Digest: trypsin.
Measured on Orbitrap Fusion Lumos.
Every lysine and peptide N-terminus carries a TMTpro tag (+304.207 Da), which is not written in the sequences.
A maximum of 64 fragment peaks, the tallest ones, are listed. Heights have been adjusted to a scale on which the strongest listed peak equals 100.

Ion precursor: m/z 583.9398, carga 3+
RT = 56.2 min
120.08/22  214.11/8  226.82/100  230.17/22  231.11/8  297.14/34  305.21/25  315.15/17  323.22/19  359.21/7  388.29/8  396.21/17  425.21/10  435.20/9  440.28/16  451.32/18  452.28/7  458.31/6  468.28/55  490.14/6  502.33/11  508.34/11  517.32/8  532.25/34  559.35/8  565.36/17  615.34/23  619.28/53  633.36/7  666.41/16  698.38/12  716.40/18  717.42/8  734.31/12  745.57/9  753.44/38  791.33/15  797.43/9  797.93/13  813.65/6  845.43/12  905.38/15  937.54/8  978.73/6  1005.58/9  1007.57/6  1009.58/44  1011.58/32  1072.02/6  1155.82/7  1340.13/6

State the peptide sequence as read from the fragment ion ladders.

The neutral mass calculated from the precursor m/z 583.9398 and charge 3+ is 1748.798 Da.

y ladder (C-terminus first), start = water + proton (19.018):
y? 435.20: +416.18 = a gap of unknown composition
y? 532.25: +97.05 = P
y? 619.28: +87.03 = S
y? 734.31: +115.03 = D
y? 791.33: +57.02 = G
y? 905.38: +114.05 = N
Delta (MH+ - last y): 844.42 = a gap of unknown composition

For the b series, read from the N-terminus and start from a proton (1.007):
b1 468.28: +467.27 = Y with the terminal +304.21
b2 615.34: +147.06 = F
b3 716.40: +101.06 = T
b4 845.43: +129.03 = E

What the steps support is YFTENGDSP<gap 416.18>; they leave the rest open.

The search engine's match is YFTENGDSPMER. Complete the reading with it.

416.18 Da is MER, whose residues add up to 416.184.
Whole peptide: calculated 1748.800 Da, measured 1748.798.

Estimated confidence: very strong, 99%
Assignments: 468.28 is b_1, 619.28 is y_5, 532.25 is y_4, 305.21 is tag ion, 615.34 is b_2, 120.08 is Imm-F, 716.40 is b_3, 440.28 is a_1, 791.33 is y_7, 905.38 is y_8, 845.43 is b_4, 698.38 is b_3-H2O, 734.31 is y_6, 435.20 is y_3